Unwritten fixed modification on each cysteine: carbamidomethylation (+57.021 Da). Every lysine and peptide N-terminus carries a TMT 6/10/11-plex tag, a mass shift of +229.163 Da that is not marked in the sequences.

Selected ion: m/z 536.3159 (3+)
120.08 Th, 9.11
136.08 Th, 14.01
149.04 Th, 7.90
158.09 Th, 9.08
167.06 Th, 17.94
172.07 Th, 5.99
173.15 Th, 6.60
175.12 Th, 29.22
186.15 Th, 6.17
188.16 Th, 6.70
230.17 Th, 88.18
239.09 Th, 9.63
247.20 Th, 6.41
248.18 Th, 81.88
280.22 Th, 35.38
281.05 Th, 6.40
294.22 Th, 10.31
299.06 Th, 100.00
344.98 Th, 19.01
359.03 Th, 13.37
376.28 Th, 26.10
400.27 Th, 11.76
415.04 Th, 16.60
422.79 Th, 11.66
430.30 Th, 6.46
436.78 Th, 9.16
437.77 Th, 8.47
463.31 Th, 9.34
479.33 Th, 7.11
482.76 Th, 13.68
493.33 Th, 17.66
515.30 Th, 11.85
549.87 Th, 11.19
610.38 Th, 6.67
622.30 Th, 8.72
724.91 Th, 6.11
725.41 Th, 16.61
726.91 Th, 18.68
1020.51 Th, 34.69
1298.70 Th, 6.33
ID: KPSTLLSCSR
Match confidence: 99%
Molecular formula: C63[13C]8H125N17[15N]2O20S
Error: -1.2 ppm
Explained intensity: 29%
Bonds covered: 5 of 9
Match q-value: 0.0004
Protein's organism: Homo sapiens
Neutral mass: 1605.926 Da
Order not fixed by the main ion series: P2-T4, S7-S9
Labelled peaks:
m/z 158.09: y1-NH3
m/z 175.12: y1
m/z 230.17: intact tag
m/z 294.22: b1²⁺
m/z 436.78: b4²⁺
m/z 493.33: b5²⁺
m/z 549.87: b6²⁺
m/z 622.30: y5
m/z 1020.51: y9

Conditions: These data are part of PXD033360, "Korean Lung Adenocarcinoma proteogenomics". The sample is from Homo sapiens. Sample details: material: lung tissue; clinical group: never-smoker lung adenocarcinoma without EGFR or ALK alteration; extract: tryptic peptides, high-pH reversed-phase fraction, global proteome; fraction: 1. The digesting enzyme was trypsin. Note that the data were acquired on Q Exactive with HCD fragmentation.